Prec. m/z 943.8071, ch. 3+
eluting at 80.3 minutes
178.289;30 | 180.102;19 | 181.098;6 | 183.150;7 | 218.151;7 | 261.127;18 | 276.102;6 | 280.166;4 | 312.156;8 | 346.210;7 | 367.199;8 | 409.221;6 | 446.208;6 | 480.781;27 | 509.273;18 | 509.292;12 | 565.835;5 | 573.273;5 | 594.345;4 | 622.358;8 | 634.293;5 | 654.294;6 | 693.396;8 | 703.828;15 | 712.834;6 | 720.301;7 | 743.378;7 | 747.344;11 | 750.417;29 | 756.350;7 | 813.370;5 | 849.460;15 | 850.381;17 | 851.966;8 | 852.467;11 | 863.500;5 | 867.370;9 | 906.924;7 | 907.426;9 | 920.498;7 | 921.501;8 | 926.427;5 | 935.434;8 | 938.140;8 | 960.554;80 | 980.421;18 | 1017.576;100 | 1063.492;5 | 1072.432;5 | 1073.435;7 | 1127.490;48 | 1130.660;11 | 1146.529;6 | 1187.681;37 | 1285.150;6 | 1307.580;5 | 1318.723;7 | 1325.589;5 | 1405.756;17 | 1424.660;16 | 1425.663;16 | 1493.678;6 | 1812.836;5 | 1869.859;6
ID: LM[+15.9949]PEFW[+31.9898]QFPTVSMGLGPIGAIYQAK
Conf.: 0.85
Competing matches: other 0.15
Modifications: oxidation on M2 and dioxidation on W6
Elemental formula: C132H197N29O36S2
Mass error: +2.7 ppm
Matched intensity: 72%
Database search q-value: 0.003
Species: Escherichia coli
Neutral mass: 2828.399 Da
Peak assignments:
218.151,y2
261.127,b2
276.102,int(SMG)
346.210,y3
367.199,y7-NH3++
480.781,y9++
509.273,y4
509.292,y10++
565.835,y11++
573.273,int(PTVSMG)
594.345,y12++
622.358,y5
634.293,b5
693.396,y6
720.301,int(PEFW[+31.9898]Q)
750.417,y7
851.966,y17++
852.467,y17++ 13C
863.500,y8
867.370,int(PEFW[+31.9898]QF)
938.140,prec-NH3+++
960.554,y9
980.421,b7
1017.576,y10
1063.492,b8-CH4SO
1127.490,b8
1130.660,y11
1187.681,y12
1285.150,y23++
1307.580,b10-H2O
1318.723,y13
1325.589,b10
1405.756,y14
1424.660,b11
1425.663,b11 13C
1493.678,b12-H2O
1812.836,b15
1869.859,b16

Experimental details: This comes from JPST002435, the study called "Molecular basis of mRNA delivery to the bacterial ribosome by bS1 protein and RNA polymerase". The specimen is from Escherichia coli. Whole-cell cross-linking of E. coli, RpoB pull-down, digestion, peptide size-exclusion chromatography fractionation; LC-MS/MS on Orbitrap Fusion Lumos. Conditions of this sample: fraction: peptide SEC fraction 6. Cleavage enzyme: trypsin. Instrument used: Orbitrap Fusion Lumos. Fragmentation used: HCD.